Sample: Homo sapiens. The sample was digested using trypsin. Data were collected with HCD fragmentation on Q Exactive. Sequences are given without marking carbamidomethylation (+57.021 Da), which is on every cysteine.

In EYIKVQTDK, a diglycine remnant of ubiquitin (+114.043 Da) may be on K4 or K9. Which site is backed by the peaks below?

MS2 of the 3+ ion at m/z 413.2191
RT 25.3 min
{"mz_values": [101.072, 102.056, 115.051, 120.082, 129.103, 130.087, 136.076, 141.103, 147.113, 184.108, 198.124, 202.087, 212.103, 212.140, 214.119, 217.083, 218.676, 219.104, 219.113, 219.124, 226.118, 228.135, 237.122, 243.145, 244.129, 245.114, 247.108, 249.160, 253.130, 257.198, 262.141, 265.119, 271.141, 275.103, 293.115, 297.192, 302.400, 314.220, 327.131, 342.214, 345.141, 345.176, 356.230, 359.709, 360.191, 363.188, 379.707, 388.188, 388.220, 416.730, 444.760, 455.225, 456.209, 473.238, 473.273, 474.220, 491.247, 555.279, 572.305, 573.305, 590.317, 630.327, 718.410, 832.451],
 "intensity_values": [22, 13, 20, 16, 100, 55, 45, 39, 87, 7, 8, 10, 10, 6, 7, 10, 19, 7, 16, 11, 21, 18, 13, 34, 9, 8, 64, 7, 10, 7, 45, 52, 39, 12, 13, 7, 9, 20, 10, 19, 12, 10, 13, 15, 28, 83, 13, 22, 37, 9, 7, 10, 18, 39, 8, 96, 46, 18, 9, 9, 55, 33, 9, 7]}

K4 is the site: EYIK[GG]VQTDK. What is seen for y(1)+ at 147.113, y(3)+ at 363.188 and y(5)+ at 590.317 fits K4 and does not fit K9.

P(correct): 0.99
Peak annotations:
mz,ion
101.07,immonium Q
102.06,a(1)+
129.10,y(1)-H2O+
130.09,y(1)-NH3+
136.08,immonium Y
147.11,y(1)+
217.08,internal-TD
228.14,internal-VQ
237.12,y(4)-H2O++
244.13,y(2)-H2O+
245.11,y(2)-NH3+
262.14,y(2)+
265.12,a(2)+
275.10,b(2)-H2O+
293.12,b(2)+
314.22,internal-K[GG]V-CO
327.13,internal-QTD-H2O
342.21,internal-K[GG]V
345.14,internal-QTD
345.18,y(3)-H2O+
356.23,internal-IK[GG]
363.19,y(3)+
388.19,b(3)-H2O+
416.73,y(6)++
473.24,y(4)-H2O+
473.27,y(7)++
474.22,y(4)-NH3+
491.25,y(4)+
572.31,y(5)-H2O+
590.32,y(5)+
630.33,b(4)-H2O+
832.45,y(6)+